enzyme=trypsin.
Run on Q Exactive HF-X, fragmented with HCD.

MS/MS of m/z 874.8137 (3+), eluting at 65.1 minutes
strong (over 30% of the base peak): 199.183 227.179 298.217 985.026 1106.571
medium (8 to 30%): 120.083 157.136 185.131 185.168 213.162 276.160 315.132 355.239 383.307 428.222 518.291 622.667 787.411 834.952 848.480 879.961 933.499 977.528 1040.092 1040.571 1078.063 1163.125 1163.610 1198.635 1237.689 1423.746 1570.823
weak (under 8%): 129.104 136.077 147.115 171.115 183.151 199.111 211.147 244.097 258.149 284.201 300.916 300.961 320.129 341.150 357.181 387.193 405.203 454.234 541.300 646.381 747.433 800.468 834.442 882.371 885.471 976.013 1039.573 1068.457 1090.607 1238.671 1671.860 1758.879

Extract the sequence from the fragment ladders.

The precursor at m/z 874.8137 with charge 3+ has a neutral mass of 2621.419 Da.

y ladder from the C-terminus, baseline water + proton = 19.018:
y1 147.115: +128.097 = K
y2 276.160: +129.045 = E
y3 405.203: +129.043 = E
y4 518.291: +113.088 = L/I
y5 646.381: +128.090 = K
y6 747.433: +101.052 = T
y7 848.480: +101.047 = T
y8 977.528: +129.048 = E
y9 1090.607: +113.079 = L/I
y10 1237.689: +147.082 = F
y12 1423.746: +186.057 = a gap consistent with A + D, or E + G
y13 1570.823: +147.077 = F
y14 1671.860: +101.037 = T
y15 1758.879: +87.019 = S
From the last y ion to the intact peptide (MH+): 863.55 = an unread stretch

The b-ion series, read from the N-terminus, with a start of 1.007 (one proton):
b2 227.179: +226.172 = tentatively L/I + L/I
b3 298.217: +71.038 = A

b 298.217 plus y 1758.879 differs from the neutral mass plus two protons by 566.34 = an unread stretch

Partial sequence: {226.172}A{566.34}STF{186.057}FLETTKLEEK. L = Leu or Ile.

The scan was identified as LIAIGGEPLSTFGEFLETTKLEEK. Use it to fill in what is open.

- LI: calculated 226.168, observed 226.172
- IGGEPL: calculated 566.306, observed 566.34
- GE: calculated 186.064, observed 186.057
Total: 2621.384 Da calculated, 2621.419 Da from the precursor.

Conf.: 99%
Matched peaks:
imm. F	120.083
y1-H2O	129.104
y1	147.115
internal IA-CO	157.136
internal IG	171.115
internal PL-CO	183.151
internal IA	185.131
a2	199.183
internal PL	211.147
b2	227.179
internal GGE	244.097
y2-H2O	258.149
y2	276.160
b3	298.217
internal GGEP	341.150
internal IAIG	355.239
internal IGGE	357.181
y3-H2O	387.193
y3	405.203
y4	518.291
y5	646.381
y6	747.433
y7	848.480
y15++	879.961
y17-H2O++	976.013
y8	977.528
y17++	985.026
y19++	1078.063
y9	1090.607
y20++	1106.571
y21++	1163.125
y22++	1198.635
y10	1237.689
b23++	1238.671
y12	1423.746
y13	1570.823
y14	1671.860
y15	1758.879